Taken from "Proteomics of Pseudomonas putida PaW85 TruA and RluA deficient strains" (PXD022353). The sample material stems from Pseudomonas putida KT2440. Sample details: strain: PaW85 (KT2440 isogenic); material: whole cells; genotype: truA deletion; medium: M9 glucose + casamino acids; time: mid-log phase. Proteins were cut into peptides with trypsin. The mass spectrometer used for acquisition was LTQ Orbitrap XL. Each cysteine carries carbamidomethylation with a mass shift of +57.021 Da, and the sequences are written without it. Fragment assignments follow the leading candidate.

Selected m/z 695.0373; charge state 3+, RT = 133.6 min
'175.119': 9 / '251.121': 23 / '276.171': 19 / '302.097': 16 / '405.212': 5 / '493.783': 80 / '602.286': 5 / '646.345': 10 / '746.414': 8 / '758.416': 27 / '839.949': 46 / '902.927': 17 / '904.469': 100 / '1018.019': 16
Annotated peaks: y1 = 175.119, b2 = 276.171, b3 = 405.212, y8^2+ = 493.783, y13^2+ = 758.416, y14^2+ = 839.949, y15^2+ = 904.469
Peptide call: FKEYTTLVDQRPVSMIR
Estimated probability: 90%
Other contenders: none in contention
Chemical formula: C93H151N25O27S; Calculated mass: 2082.0932 Da; Bonds covered: 5 of 16; Protein's organism: Pseudomonas putida; Precursor neutral mass: 2082.090 Da